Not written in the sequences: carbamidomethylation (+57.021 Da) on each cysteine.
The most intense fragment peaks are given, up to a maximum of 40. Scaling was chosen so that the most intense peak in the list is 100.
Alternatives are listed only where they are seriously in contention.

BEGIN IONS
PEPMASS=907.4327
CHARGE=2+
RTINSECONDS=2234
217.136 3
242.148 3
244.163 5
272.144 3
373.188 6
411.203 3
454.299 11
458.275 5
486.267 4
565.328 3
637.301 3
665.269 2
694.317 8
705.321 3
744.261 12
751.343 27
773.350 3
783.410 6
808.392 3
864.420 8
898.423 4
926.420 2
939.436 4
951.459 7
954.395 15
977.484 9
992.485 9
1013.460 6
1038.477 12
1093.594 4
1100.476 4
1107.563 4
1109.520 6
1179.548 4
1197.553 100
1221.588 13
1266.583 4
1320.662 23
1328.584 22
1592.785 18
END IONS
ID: MLAGLMPSDDAEEPLPK
How sure: good
Mods: none | Monoisotopic mass: 1812.8638 Da | Error: -7.1 ppm | Neutral mass: 1812.851 Da
Annotation: 217.136 a2, 242.148 int(LAG), 244.163 y2, 373.188 b4, 454.299 y4, 458.275 a5, 486.267 b5, 565.328 y5-H2O, 783.410 y7, 898.423 parent-H2O++, 1013.460 y9, 1100.476 y10, 1179.548 y11-H2O, 1197.553 y11, 1328.584 y12

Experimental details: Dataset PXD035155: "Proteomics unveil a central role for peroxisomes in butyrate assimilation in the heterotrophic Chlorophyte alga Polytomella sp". Source species: Polytomella sp. SAG 198.80. Total cell proteins stacked in 12% SDS-PAGE, in-gel trypsin digestion; nanoLC-MS/MS on Ultimate 3000 RSLCnano with C18 column (80 min gradient) and Q Exactive HF; label-free MS1 quantification. The sample: strain: SAG 198.80; material: cells; medium: HAP medium with acetate (1 gC/L); time: exponential growth phase. Proteins were cut into peptides with trypsin. Which instrument? Q Exactive HF.